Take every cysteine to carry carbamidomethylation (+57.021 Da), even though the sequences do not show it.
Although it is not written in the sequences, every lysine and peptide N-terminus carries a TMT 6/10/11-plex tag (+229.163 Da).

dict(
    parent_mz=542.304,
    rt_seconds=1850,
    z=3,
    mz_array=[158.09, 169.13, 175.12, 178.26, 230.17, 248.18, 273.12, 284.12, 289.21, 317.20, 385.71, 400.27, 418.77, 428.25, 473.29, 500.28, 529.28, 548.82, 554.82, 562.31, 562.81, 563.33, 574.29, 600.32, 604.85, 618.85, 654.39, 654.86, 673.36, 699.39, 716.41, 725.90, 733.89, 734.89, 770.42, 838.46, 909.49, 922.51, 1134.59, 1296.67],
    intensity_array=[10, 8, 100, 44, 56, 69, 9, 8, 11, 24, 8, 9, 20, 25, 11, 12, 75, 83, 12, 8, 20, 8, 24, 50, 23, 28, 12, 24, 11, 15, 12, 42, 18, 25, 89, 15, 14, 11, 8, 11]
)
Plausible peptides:
* SPDAVRPVGQVDR (confident)
PTMs: only the fixed ones | Bond coverage: 10 of 12 | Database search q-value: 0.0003 | Protein match: SZT2 subunit of KICSTOR complex (Szt2, A0A8C2N615) | Organism: Cricetulus griseus | Stretches of unproven order: P2-D3, V11-D12
Ion assignments: 175.12 y(1), 770.42 y(7), 548.82 y(10)^2, 529.28 b(3), 230.17 cleaved tag, 600.32 b(4), 725.90 b(12)^2, 618.85 b(10)^2, 428.25 b(6)^2, 574.29 y(5), 317.20 b(1), 654.86 y(12)^2, 838.46 b(6)-17, 699.39 b(5), 909.49 y(8)-17, 554.82 b(9)^2, 673.36 y(6), 289.21 a(1), 158.09 y(1)-17, 273.12 y(2)-17, 385.71 y(7)^2, 284.12 internal PDA

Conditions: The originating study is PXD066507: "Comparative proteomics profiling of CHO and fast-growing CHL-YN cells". The sample originates from Cricetulus griseus. Proteins were subjected to digestion with trypsin. Instrument = Orbitrap Fusion Lumos; fragmentation = HCD.